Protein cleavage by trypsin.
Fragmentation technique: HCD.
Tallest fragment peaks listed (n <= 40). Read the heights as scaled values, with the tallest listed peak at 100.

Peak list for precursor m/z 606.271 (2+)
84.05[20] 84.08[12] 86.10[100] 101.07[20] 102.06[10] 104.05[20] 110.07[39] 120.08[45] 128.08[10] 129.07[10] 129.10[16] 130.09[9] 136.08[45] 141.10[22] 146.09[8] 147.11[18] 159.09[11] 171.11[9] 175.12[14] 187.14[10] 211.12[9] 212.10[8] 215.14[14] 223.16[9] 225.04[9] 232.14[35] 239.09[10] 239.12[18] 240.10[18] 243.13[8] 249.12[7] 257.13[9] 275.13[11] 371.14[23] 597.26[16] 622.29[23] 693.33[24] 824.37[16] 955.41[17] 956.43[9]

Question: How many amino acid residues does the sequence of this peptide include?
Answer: Number of residues: 11.

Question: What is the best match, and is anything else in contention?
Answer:
- QQMMAGAFN[+0.9840]GR (confident, 98%)

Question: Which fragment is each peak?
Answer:
mz,ion
120.08,imm F
232.14,y2
693.33,y7
371.14,b3-NH3
622.29,y6
101.07,a1
104.05,imm M
84.05,imm Q-NH3
239.12,b2-H2O
240.10,b2-NH3
955.41,y9
597.26,precursor-H2O^2
824.37,y8
175.12,y1
129.07,internal AG
257.13,b2

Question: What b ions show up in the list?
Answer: b2.

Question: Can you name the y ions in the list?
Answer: y1, y2, y6, y7, y8 and y9.